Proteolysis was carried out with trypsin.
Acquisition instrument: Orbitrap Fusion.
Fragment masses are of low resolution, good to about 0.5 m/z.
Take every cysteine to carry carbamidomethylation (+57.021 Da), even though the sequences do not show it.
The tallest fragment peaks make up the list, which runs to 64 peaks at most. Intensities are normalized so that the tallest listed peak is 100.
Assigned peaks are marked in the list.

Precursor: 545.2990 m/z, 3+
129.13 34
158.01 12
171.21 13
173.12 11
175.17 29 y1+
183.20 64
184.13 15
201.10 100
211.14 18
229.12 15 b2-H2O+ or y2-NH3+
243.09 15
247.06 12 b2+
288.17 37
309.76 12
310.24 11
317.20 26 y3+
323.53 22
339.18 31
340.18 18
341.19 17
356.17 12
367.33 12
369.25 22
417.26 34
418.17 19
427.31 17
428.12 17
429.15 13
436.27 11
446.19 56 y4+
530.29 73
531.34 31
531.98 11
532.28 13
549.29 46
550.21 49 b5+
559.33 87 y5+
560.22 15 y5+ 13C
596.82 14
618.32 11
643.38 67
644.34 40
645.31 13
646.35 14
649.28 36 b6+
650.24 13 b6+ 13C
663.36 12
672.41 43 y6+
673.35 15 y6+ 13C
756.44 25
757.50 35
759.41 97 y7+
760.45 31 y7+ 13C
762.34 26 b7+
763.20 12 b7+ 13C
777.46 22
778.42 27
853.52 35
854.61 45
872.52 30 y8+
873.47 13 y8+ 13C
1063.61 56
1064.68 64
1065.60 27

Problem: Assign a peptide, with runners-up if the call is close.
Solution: M(ox)VSSEVLLSLLEAAR
Conf.: 99%

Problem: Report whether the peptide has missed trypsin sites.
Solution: Zero.